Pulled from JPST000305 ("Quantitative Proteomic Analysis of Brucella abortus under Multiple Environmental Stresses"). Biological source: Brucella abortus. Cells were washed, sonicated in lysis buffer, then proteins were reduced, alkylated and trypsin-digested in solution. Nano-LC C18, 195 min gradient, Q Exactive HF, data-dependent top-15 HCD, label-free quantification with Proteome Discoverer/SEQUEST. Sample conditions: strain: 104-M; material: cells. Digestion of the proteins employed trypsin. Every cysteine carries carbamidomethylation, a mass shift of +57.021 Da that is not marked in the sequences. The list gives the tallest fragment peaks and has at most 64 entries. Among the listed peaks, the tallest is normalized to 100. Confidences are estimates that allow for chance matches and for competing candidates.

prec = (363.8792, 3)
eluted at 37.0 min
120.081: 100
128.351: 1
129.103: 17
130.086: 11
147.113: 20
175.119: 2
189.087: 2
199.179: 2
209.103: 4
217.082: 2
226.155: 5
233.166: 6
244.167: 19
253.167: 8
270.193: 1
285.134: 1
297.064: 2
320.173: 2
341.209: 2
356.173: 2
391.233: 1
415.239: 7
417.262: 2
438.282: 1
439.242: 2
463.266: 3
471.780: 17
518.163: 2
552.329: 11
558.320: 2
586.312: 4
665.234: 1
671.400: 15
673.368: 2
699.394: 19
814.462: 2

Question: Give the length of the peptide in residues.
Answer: The peptide has 9 residues.

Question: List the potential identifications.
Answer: {"FLRPANFPK": "very strong"}

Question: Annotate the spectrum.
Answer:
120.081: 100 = imm F
128.351: 1 = none
129.103: 17 = y1-18
130.086: 11 = y1-17
147.113: 20 = y1
175.119: 2 = none
189.087: 2 = none
199.179: 2 = none
209.103: 4 = none
217.082: 2 = none
226.155: 5 = y2-18
233.166: 6 = a2
244.167: 19 = y2
253.167: 8 = none
270.193: 1 = int. LR
285.134: 1 = none
297.064: 2 = none
320.173: 2 = none
341.209: 2 = none
356.173: 2 = none
391.233: 1 = y3
415.239: 7 = y7^2
417.262: 2 = b3
438.282: 1 = int. LRPA
439.242: 2 = int. RPAN
463.266: 3 = y8-17^2
471.780: 17 = y8^2
518.163: 2 = none
552.329: 11 = none
558.320: 2 = none
586.312: 4 = none
665.234: 1 = none
671.400: 15 = a6
673.368: 2 = y6
699.394: 19 = b6
814.462: 2 = none

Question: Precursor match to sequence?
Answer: The error is +2.4 ppm relative to the theoretical m/z of 363.8783.

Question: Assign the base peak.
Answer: The identity of the m/z 120.081 peak is imm F: the immonium ion of phenylalanine.